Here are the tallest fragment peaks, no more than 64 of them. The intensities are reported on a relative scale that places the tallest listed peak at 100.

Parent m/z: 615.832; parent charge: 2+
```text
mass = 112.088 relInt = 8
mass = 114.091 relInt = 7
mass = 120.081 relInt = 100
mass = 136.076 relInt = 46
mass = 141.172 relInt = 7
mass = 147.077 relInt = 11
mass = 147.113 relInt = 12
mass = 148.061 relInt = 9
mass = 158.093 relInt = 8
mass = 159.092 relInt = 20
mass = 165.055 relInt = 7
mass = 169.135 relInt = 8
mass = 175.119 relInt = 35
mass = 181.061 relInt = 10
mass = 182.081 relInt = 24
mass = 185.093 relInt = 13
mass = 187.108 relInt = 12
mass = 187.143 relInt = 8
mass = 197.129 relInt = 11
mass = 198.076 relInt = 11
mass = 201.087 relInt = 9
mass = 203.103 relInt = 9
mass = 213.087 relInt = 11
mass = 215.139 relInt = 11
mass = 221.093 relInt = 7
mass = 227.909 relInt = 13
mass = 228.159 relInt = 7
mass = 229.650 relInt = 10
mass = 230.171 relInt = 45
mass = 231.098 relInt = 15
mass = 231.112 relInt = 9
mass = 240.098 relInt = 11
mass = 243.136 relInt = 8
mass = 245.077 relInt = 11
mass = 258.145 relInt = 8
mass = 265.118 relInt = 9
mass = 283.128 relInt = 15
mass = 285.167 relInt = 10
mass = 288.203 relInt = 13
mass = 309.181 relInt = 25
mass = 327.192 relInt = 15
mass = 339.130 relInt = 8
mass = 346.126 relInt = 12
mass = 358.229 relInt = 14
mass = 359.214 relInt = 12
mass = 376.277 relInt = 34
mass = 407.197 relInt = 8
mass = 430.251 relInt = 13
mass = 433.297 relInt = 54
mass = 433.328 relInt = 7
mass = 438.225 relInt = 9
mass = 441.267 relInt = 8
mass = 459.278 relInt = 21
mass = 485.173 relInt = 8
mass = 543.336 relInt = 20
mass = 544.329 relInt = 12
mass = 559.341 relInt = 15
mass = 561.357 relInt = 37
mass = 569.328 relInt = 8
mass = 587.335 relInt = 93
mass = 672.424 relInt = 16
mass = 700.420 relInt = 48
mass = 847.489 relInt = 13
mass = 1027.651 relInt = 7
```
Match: [TMT6plex]-QTQIFTTY (prob. 99%)
Modifications: a TMT 6/10/11-plex tag on the N-terminus | Precursor neutral mass: 1229.649 Da | Cleavage: one end was not made by the enzyme
Ions assigned: imm F 120.081, imm Y 136.076, y1 182.081, tag ion 230.171, y2-18 265.118, y2 283.128, b1 358.229, b2-18 441.267, b2 459.278, a3 559.341, b3-18 569.328, b3 587.335, a4 672.424, b4 700.420, b5 847.489

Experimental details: This sample is of Homo sapiens origin. Conditions of this sample: strain: HEK293; material: cell lysate; treatment: anti-myc co-immunoprecipitation (PMP22 bait); extract: anti-myc immunoprecipitate; method: TMT 6-plex, MudPIT LC-MS/MS. Proteins were cut into peptides with trypsin. These are HCD spectra.